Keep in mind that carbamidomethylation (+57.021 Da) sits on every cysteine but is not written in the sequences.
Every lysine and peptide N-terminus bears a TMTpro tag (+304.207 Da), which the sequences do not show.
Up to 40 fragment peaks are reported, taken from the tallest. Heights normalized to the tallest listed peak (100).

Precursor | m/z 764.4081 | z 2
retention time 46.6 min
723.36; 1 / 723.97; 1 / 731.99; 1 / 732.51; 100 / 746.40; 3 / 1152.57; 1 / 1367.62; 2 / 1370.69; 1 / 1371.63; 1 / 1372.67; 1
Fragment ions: no ion series assigned
Candidate sequences:
1. AANASTSSLVM(ox)R | 0.60
2. something unlisted | 0.40
Precursor neutral mass: 1526.802 Da

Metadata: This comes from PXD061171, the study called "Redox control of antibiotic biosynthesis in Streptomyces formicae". Sample organism: Streptomyces formicae. The sample: material: whole-cell biomass; medium: SFM agar; time: 5 days growth. Enzymatic digestion was performed using trypsin. Acquisition: CID on Orbitrap Eclipse. MS2 resolution: low (0.5 m/z tolerance).